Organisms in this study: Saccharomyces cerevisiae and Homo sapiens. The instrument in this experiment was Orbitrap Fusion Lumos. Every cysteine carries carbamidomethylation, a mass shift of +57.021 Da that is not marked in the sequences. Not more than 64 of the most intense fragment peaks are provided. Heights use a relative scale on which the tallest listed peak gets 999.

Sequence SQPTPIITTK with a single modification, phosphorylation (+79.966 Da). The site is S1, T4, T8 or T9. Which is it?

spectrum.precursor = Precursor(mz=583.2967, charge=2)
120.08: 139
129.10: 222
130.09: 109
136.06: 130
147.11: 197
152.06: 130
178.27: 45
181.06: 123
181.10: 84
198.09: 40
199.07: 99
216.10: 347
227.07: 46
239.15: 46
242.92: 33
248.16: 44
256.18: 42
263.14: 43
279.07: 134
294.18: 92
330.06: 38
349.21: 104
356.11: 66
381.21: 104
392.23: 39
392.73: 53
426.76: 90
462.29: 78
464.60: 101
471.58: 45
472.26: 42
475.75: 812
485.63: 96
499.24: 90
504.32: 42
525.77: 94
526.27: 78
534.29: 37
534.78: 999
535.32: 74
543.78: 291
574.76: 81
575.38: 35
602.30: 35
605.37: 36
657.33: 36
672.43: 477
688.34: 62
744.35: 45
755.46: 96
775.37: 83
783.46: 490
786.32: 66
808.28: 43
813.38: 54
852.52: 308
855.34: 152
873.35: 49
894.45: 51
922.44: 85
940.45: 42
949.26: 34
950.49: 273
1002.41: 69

The site is T4, and the peptide is written SQPT[Phospho]PIITTK. The observation of b2 at 216.10, y8^2+ at 475.75 and y8 at 950.49 is consistent with T4 and inconsistent with S1. The ions y3 at 349.21, y4 at 462.29 and y6 at 672.43 fit T4 and not T8. y3 at 349.21, y4 at 462.29 and y6 at 672.43 can be explained by T4 but not by T9.

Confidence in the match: firm
Peak labels:
y1-H2O: 129.10
y1-NH3: 130.09
y1: 147.11
b2-H2O: 198.09
b2-NH3: 199.07
b2: 216.10
y2: 248.16
y3: 349.21
y8-H3PO4^2+: 426.76
y4: 462.29
y8^2+: 475.75
y5: 575.38
internal-PT[Phospho]PII: 602.30
y6: 672.43
y7-H3PO4: 755.46
y8-H3PO4: 852.52
y8: 950.49